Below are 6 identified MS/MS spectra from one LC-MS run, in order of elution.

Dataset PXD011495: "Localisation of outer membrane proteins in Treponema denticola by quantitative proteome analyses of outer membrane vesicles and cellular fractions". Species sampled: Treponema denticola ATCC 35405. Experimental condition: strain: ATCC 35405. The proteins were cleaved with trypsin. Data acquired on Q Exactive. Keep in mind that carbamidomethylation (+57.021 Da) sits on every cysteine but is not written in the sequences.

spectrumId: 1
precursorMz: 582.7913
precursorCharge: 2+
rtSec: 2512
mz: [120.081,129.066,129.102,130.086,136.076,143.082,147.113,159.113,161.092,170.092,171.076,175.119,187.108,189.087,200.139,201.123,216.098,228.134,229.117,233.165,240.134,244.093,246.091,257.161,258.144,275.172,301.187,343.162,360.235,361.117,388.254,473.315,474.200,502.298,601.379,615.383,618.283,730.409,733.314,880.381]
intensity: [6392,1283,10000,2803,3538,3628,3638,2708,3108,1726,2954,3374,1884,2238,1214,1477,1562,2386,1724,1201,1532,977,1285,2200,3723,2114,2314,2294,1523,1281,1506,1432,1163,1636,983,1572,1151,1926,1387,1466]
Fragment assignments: y1-H2O (129.102); y2-NH3 (258.144); y1 (147.113); a2 (161.092); b2-H2O (171.076); y1-NH3 (130.086); internal-DLN (343.162); b2 (189.087); y2-H2O (257.161); y2 (275.172); y6 (730.409); y4 (502.298); y5 (615.383); y3 (388.254); internal-NMD (361.117); internal-NMDL (474.200)
Top candidate: STNMDLNIQK isolated at M+1
Confidence: 0.99
Mods: none | Theoretical neutral mass: 1162.5652 Da | Measured neutral mass: 1163.568 Da (M+1 peak) | Order taken from the database: S1-T2, N3-M4

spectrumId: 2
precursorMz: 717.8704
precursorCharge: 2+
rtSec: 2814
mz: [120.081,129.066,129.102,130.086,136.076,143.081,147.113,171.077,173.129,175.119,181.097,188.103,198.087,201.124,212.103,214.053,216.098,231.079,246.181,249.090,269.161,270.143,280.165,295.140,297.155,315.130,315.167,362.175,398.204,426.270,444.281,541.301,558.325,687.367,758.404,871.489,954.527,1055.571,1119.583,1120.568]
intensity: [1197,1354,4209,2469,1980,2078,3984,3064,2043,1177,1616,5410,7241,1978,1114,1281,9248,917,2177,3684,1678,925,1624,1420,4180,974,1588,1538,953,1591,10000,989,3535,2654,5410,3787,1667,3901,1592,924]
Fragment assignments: y4 (444.281); b2 (216.098); b2-H2O (198.087); a2 (188.103); y7 (758.404); y1-H2O (129.102); b3-H2O (297.155); y1 (147.113); y10-CH4SO (1055.571); y8 (871.489); internal-TM[+15.9949] (249.090); y5 (558.325); y6 (687.367); y1-NH3 (130.086); y2 (246.181); internal-TV-CO (173.129); internal-TV (201.124); y9-CH4SO (954.527); y4-H2O (426.270); b3 (315.167); internal-TM[+15.9949]L (362.175); internal-NP (212.103); y5-NH3 (541.301); internal-AEN (315.130); b4-H2O (398.204); internal-TM[+15.9949]-H2O (231.079)
Top candidate: NTVTM[+15.9949]LAENPTVK isolated at M+1
Confidence: 0.99
Mods: oxidation on M5 | Theoretical neutral mass: 1432.7232 Da | Measured neutral mass: 1433.726 Da (M+1 peak) | Order taken from the database: N1-T2, T4-M5, P10-T11

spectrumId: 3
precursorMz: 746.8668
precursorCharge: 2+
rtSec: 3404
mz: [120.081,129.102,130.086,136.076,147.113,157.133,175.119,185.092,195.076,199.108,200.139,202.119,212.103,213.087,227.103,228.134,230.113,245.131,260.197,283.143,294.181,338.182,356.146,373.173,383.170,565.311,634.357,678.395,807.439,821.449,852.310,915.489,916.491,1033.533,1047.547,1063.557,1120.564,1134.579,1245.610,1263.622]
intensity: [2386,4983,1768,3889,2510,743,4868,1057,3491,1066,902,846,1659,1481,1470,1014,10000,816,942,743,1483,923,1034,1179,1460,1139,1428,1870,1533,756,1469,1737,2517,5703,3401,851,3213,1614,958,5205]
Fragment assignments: b2 (230.113); y8 (1033.533); y10 (1263.622); y1 (175.119); Imm-Y (136.076); y9 (1120.564); y5 (678.395); b2-H2O (212.103); y6 (807.439); b2-NH3 (213.087); internal-PE (227.103); b3 (373.173); y4 (565.311); internal-PE-CO (199.108); internal-SP (185.092); b3-NH3 (356.146); internal-LN (228.134); y10-H2O (1245.610); y2 (338.182); internal-LN-CO (200.139); a2 (202.119)
Top candidate: TQE[+14.0157]SPEELNLYR
Confidence: 0.90
Mods: methylation on E3 | Theoretical neutral mass: 1491.7205 Da | Measured neutral mass: 1491.719 Da | Order taken from the database: T1-Q2, P5-E6, N9-L10

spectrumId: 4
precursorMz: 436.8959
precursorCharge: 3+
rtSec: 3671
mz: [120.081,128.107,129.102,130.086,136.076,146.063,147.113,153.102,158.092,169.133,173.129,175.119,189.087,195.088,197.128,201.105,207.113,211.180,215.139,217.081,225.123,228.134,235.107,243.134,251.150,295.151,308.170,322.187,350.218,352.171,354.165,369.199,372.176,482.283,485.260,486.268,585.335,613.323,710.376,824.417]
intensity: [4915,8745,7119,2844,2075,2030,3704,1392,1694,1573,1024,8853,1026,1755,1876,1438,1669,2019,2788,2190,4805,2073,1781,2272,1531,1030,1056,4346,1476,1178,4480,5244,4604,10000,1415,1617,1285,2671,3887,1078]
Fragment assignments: y4 (482.283); y1 (175.119); a1 (128.107); y3 (369.199); b2-H2O (225.123); b3 (372.176); b3-H2O (354.165); y6 (710.376); a2 (215.139); y5 (613.323); b2 (243.134); internal-SE (217.081); internal-IN (228.134); internal-GH (195.088); y1-NH3 (158.092); b4 (485.260); y3-NH3 (352.171); y7 (824.417); internal-LGH (308.170); y2-NH3 (295.151); internal-SE-CO (189.087)
Top candidate: [+42.0106]-LSEINPMLGHR
Confidence: 0.90
Mods: acetylation on the N-terminus | Theoretical neutral mass: 1307.6656 Da | Measured neutral mass: 1307.666 Da | Order taken from the database: L1-S2, G9-H10

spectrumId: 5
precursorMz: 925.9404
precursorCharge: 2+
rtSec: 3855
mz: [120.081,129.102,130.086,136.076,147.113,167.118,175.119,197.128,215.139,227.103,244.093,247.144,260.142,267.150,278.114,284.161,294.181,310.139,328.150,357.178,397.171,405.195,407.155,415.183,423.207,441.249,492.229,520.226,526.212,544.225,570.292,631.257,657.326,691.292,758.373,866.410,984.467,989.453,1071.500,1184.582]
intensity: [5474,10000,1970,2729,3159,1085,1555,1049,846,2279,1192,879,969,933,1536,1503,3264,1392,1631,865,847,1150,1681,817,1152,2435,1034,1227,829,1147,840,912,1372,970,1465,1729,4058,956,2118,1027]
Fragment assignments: y1-H2O (129.102); Imm-F (120.081); y8 (984.467); y2 (294.181); y1 (147.113); Imm-Y (136.076); y3 (441.249); internal-PE (227.103); y9 (1071.500); y1-NH3 (130.086); b7 (866.410); internal-YNE (407.155); internal-PET (328.150); internal-YN (278.114); y6 (758.373); internal-PET-H2O (310.139); y5 (657.326); b4-NH3 (520.226); internal-NE (244.093); b3 (423.207); b3-H2O (405.195); internal-PETSE (544.225); y10 (1184.582); internal-PETSEF (691.292); b2 (260.142); internal-NEL (357.178); y4 (570.292); internal-SPET (415.183)
Top candidate: KMYNELSPETSEFFK isolated at M+1
Confidence: 0.99
Mods: none | Theoretical neutral mass: 1848.8604 Da | Measured neutral mass: 1849.866 Da (M+1 peak) | Order taken from the database: K1-M2, N4-E5, P8-E9

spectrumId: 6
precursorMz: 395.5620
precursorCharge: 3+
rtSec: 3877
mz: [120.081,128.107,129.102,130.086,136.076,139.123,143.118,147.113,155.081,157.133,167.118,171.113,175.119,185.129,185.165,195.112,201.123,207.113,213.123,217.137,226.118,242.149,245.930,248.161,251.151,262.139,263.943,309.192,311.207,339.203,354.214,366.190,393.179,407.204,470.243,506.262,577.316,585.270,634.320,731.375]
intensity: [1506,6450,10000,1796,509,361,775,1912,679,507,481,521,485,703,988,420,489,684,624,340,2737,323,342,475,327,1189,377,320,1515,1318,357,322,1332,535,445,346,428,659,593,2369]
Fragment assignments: y1-H2O (129.102); a1 (128.107); internal-PGA (226.118); y7 (731.375); y1 (147.113); y1-NH3 (130.086); y3 (393.179); internal-PGAI (339.203); y2 (262.139); a2 (185.129); internal-PGAIMD (585.270); b2 (213.123); y6 (634.320); internal-PGAIM (470.243); b2-H2O (195.112); internal-KPGA (354.214); y4 (506.262); internal-GAI (242.149); y7²⁺ (366.190)
Top candidate: [+42.0106]-IGLKPGAIMDK
Confidence: 0.85
Mods: acetylation on the N-terminus | Theoretical neutral mass: 1183.6635 Da | Measured neutral mass: 1183.664 Da | Order taken from the database: I1-G2, L3-K4, G6-A7